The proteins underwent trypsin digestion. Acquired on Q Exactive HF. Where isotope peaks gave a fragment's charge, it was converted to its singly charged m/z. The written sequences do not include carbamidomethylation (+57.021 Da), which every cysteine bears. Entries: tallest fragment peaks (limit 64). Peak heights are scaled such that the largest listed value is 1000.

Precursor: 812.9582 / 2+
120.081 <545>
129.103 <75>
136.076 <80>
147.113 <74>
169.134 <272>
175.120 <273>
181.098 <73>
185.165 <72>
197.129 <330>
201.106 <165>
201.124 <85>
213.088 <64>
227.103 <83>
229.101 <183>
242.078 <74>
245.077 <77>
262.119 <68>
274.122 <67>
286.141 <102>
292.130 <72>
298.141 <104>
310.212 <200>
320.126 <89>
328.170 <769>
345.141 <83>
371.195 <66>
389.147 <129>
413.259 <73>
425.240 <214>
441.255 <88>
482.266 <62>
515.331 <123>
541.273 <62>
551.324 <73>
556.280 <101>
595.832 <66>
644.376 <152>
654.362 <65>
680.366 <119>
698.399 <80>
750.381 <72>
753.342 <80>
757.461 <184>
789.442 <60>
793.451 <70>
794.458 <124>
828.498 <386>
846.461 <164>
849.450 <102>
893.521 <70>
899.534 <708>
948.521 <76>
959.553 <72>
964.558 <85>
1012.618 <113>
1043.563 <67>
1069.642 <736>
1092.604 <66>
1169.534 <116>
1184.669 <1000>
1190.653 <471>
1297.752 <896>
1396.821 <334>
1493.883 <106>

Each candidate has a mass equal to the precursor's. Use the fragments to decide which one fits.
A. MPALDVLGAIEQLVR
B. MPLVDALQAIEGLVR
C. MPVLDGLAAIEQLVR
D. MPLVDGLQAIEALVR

Candidate C.

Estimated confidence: 99%
Identified fragments: 169.134 is int PV-CO, 175.120 is y1, 197.129 is int PV, 201.106 is a2, 229.101 is b2, 286.141 is int LDG, 310.212 is int PVL, 328.170 is b3, 371.195 is int IEQ, 413.259 is a4, 425.240 is int PVLD, 441.255 is b4, 482.266 is int PVLDG, 515.331 is y4, 556.280 is b5, 644.376 is y5, 757.461 is y6, 828.498 is y7, 899.534 is y8, 1012.618 is y9, 1069.642 is y10, 1184.669 is y11, 1297.752 is y12, 1396.821 is y13, 1493.883 is y14